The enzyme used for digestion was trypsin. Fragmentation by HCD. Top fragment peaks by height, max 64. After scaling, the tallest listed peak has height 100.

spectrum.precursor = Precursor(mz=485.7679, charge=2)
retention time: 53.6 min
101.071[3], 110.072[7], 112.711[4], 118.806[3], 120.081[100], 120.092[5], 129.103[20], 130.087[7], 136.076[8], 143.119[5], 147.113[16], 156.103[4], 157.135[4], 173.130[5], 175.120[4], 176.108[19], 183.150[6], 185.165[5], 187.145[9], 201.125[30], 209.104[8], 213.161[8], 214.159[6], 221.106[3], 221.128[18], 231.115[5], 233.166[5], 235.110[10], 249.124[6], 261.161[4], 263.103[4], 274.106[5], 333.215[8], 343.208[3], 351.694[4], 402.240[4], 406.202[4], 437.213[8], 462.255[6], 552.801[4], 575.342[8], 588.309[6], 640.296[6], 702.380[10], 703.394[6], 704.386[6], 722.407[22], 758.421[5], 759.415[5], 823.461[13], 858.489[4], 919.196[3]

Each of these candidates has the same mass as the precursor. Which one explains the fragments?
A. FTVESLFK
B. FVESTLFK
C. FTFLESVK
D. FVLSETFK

The peptide is FTFLESVK (C). Count the b and y ions that match: 4 for A, 2 for B, 7 for C and 2 for D.

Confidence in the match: very high
Fragment ions: [(120.08, "imm. F"), (129.10, "y1-H2O"), (130.09, "y1-NH3"), (147.11, "y1"), (221.13, "a2"), (231.12, "b2-H2O"), (233.17, "internal FL-CO"), (249.12, "b2"), (261.16, "internal FL"), (333.22, "y3"), (462.26, "y4"), (575.34, "y5"), (722.41, "y6"), (823.46, "y7")]